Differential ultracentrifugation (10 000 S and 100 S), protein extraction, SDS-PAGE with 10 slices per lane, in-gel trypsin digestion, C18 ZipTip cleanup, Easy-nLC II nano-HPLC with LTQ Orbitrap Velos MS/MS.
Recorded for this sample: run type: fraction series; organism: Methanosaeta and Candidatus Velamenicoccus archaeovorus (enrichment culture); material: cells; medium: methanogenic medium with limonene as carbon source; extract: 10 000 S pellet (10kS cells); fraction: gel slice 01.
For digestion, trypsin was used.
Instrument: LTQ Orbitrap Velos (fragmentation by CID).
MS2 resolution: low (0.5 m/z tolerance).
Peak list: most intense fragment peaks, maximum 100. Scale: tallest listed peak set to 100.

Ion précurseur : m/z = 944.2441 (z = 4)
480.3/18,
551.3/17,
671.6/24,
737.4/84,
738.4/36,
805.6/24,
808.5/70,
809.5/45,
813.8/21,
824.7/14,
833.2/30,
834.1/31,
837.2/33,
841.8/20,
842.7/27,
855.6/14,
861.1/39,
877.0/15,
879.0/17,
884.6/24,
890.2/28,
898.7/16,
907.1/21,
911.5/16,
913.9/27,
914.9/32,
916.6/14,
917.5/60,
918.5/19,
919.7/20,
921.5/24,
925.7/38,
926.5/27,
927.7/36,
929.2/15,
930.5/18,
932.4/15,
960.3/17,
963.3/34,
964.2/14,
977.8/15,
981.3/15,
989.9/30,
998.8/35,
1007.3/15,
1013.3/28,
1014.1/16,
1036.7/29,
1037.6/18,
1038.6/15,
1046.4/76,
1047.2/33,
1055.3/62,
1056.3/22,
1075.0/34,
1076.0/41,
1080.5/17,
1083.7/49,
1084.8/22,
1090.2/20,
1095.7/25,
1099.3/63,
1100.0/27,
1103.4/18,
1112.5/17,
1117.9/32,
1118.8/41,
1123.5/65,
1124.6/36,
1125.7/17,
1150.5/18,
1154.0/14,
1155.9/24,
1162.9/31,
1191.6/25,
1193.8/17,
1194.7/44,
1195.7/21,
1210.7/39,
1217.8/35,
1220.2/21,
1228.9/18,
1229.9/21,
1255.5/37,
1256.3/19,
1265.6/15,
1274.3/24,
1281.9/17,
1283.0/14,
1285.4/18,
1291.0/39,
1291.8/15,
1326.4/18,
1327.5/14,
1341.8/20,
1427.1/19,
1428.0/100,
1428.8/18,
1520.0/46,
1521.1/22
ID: VTDKGSDLTPTLIDQVQIAIGGTGGAAASDIAWAGLYK
Est. probability: 99%
Competing matches: nothing close
Mods: none
Formula: C167H269N43O56
Monoisotopic mass: 3772.9523 Da
Backbone bonds with an ion: 18 of 37
Residues the ladder does not order: V1-T9, P10-I13, D14-Q15, Q17-I18, G22-T23, G24-A26, G35-K38
Interpreted peaks:
y4 480.3
y5 551.3
b13^2 671.6
y6 737.4
y6 13C 738.4
y7 808.5
y7 13C 809.5
b16^2 842.7
y19^2 890.2
b9 917.5
b9 13C 918.5
y8 921.5
y20^2 925.7
b18^2 963.3
b19^2 998.8
y9 1036.7
y9 13C 1037.6
b20^2 1055.3
b21^2 1083.7
y23^2 1095.7
b23^2 1162.9
y11 1194.7
y11 13C 1195.7
b12-H2O or b25-H2O^2 1210.7
b26^2 1255.5
y12 1265.6
b27^2 1291.0
b28^2 1326.4
b13 1341.8